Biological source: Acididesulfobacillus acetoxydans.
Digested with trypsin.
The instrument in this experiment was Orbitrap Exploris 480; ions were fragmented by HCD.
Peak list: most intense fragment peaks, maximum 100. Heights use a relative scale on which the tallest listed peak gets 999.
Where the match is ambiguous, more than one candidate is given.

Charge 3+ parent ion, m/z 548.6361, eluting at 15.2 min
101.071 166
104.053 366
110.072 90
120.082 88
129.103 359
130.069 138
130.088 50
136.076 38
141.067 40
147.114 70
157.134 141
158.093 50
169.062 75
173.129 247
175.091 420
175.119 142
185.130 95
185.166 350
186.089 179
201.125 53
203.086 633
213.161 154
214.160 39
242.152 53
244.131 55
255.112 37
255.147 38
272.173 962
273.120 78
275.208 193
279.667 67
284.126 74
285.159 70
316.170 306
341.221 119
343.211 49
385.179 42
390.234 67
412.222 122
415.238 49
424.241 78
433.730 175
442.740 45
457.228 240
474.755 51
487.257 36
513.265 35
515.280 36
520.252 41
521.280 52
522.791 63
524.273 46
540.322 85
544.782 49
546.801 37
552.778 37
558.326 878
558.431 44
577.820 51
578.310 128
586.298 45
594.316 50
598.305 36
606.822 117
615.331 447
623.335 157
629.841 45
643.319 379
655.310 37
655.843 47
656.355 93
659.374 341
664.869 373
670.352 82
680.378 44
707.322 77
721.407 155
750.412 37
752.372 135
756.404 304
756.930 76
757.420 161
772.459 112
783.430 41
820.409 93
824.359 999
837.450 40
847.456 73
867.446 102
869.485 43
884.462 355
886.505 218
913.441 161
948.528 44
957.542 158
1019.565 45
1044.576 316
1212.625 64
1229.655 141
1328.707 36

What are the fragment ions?
147.114: y1 +K, 275.208: y2 +K, 390.234: y3 +D, 558.326: y5 +PA, 279.667: y5(2+), 659.374: y6 +T, 772.459: y7 +L, 886.505: y8 +N, 957.542: y9 +A, 1044.576: y10 +S, 522.791: y10(2+), 1229.655: y12 +GQ, 615.331: y12(2+), 664.869: y13(2+) +V, 721.407: y14(2+) +I, 756.930: y15(2+) +A, 203.086: b2 +MA, 316.170: b3 +I, 415.238: b4 +V, 129.103: y1-H2O, 130.088: y1-NH3, 540.322: y5-H2O, 869.485: y8-NH3, 577.820: y11-H2O(2+), 578.310: y11-NH3(2+), 1212.625: y12-NH3, 606.822: y12-NH3(2+), 656.355: y13-NH3(2+), 175.091: a2, 157.134: internal-AI-CO, 158.093: internal-GQ-CO, 185.130: internal-AI, 186.089: internal-GQ, 244.131: internal-DK, 255.112: internal-GQS-H2O, 273.120: internal-GQS, 284.126: internal-PAD, 285.159: internal-VGQ, 412.222: internal-PADK, 101.071: imm. Q, 104.053: imm. M

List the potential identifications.
MAIVGQSANLTPADKK - 99%
Probably co-isolated: VIQLGENPAR, charge 2, m/z 548.81; its peaks: 175.119: y1, 213.161: b2, 341.221: b3, 343.211: y3, 586.298: y5, 643.319: y6, 756.404: y7, 884.462: y8